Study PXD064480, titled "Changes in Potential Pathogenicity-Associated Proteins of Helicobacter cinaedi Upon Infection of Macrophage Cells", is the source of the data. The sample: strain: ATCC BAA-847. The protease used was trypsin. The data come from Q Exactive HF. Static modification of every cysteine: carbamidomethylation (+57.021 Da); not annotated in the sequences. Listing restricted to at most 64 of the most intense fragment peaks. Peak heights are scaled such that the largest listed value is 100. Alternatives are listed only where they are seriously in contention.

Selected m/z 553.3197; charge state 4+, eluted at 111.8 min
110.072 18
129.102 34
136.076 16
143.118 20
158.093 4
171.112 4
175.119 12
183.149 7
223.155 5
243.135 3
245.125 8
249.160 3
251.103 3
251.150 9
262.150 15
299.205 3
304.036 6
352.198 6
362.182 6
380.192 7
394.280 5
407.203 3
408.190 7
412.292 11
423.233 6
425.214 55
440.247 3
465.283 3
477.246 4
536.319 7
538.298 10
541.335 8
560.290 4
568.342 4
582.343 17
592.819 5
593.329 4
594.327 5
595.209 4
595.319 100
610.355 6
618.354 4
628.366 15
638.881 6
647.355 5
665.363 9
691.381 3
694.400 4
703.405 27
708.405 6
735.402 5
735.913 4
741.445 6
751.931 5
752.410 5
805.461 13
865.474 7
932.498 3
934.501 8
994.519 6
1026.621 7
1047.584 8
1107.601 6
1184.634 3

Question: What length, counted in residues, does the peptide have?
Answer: Number of residues: 20.

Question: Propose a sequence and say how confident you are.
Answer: GLKLESIATIHIEPIGLYSR
ID confidence: 0.99

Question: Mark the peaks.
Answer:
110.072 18 immonium H
129.102 34 ?
136.076 16 immonium Y
143.118 20 a2
158.093 4 y1-17
171.112 4 b2
175.119 12 y1
183.149 7 ?
223.155 5 IH-28 internal
243.135 3 LE internal
245.125 8 y2-17
249.160 3 ?
251.103 3 YS internal
251.150 9 IH internal
262.150 15 y2
299.205 3 b3
304.036 6 ?
352.198 6 TIH internal
362.182 6 HIE-18 internal
380.192 7 HIE internal
394.280 5 b4-18
407.203 3 y3-18
408.190 7 y3-17
412.292 11 b4
423.233 6 ATIH internal
425.214 55 y3
440.247 3 ?
465.283 3 TIHI internal
477.246 4 HIEP internal
536.319 7 ?
538.298 10 y4
541.335 8 b5
560.290 4 ?
568.342 4 ?
582.343 17 b11(2+)
592.819 5 y10(2+)
593.329 4 ?
594.327 5 ?
595.209 4 ?
595.319 100 y5
610.355 6 b6-18
618.354 4 ?
628.366 15 b6
638.881 6 b12(2+)
647.355 5 ?
665.363 9 ?
691.381 3 y6-17
694.400 4 b13-18(2+)
703.405 27 b13(2+)
708.405 6 y6
735.402 5 y13(2+)
735.913 4 ?
741.445 6 b7
751.931 5 b14(2+)
752.410 5 ?
805.461 13 y7
865.474 7 ?
932.498 3 ?
934.501 8 y8
994.519 6 ?
1026.621 7 b10
1047.584 8 y9
1107.601 6 ?
1184.634 3 y10

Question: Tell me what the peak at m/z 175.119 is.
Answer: That peak, m/z 175.119, is y1: the last residue (R), charge 1+.

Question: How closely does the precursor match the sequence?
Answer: Theory gives m/z 553.3190; the error is then +1.2 ppm.

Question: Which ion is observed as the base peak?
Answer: What appears at m/z 595.319 is y5, namely the last 5 residues (GLYSR), charge 1+.

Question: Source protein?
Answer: Lipoprotein (yaeC, A0AAI8QHT6), residues 105 to 124.